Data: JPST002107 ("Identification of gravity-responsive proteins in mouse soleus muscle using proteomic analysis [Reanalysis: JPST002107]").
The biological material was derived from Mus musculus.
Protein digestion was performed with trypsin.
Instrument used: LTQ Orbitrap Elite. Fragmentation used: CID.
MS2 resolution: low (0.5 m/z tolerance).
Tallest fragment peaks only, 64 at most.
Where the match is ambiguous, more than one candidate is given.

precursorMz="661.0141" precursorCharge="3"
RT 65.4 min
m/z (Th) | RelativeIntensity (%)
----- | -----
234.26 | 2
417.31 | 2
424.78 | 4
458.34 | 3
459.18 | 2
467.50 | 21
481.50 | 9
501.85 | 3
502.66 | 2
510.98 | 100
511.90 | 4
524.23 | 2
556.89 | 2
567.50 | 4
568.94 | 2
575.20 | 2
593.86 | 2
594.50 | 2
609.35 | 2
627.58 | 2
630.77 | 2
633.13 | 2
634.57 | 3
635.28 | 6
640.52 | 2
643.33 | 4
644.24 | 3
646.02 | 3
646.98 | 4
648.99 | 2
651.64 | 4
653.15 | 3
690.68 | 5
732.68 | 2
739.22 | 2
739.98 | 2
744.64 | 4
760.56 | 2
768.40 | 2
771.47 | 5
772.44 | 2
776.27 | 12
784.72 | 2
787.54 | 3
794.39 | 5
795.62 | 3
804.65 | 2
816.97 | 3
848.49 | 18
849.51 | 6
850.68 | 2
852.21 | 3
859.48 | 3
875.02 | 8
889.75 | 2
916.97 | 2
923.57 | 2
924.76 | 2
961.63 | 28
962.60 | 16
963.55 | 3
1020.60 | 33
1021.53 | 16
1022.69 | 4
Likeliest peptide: YKVLN(deam)ASAIPEGQFIDSK, very likely, 90%
PTMs: deamidation on N5 | Elemental formula: C90H141N21O29 | Explained intensity: 61% | Order not shown by the fragments: Y1-A8, G12-Q13, F14-I15, S17-K18
Fragment annotation:
* 234.26 = y2
* 609.35 = y5
* 794.39 = y7
* 923.57 = y8
* 1020.60 = y9
* 510.98 = y9(2+)
* 567.50 = y10(2+)
* 848.49 = b8
* 424.78 = b8(2+)
* 961.63 = b9
* 481.50 = b9(2+)
* 816.97 = b15(2+)
* 849.51 = b8 13C
* 962.60 = b9 13C
* 1021.53 = y9 13C